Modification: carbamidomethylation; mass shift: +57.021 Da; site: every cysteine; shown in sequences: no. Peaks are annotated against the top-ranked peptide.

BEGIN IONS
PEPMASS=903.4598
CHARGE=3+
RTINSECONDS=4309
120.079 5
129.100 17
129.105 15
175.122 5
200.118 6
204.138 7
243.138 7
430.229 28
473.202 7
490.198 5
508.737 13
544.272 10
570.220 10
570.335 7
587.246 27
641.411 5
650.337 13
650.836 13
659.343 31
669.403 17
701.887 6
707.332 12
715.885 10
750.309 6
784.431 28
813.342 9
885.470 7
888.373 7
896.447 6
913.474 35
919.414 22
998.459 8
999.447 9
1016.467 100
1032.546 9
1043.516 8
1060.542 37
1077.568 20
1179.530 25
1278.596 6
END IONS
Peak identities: y4 at 430.229; y5 +N at 544.272; y6 +Y at 707.332; y8 +PD at 919.414; y9 +P at 1016.467; y9++ at 508.737; y10 +Y at 1179.530; y11 +V at 1278.596; b5 at 570.335; b6 +V at 669.403; b7 +D at 784.431; b8 +E at 913.474; b9 +F at 1060.542; b11++ +KE at 659.343; b12++ +L at 715.885; y9-H2O at 998.459; y9-NH3 at 999.447; b8-NH3 at 896.447; b9-NH3 at 1043.516; b11-H2O++ at 650.337; a6 at 641.411; a9 at 1032.546; int. YPPD at 473.202; int. PPDYN at 587.246; imm(F) at 120.079; b11-H2O++ iso1 at 650.836
First choice: [Carbamyl]-RLGSLVDEFKELVYPPDYNPEGK (prob. 99%)
Error: +3.0 ppm
Intensity explained: 79%
Bonds covered: 13 of 22
Source protein: X-ray repair cross-complementing protein 6 (XRCC6, P12956)
Protein positions: 517-539
Precursor neutral mass: 2707.358 Da
Order taken from the database: R1-L5, K10-E11, P16-D17, P20-K23

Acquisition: The sample comes from Homo sapiens. The sample: clinical group: histologically normal; time: fetal; material: testis; extract: basic reversed-phase peptide fractionation; method: basic reversed-phase fractionation, LTQ Orbitrap Elite; fraction: 22. Digestion of the proteins employed trypsin. Which fragmentation method? HCD.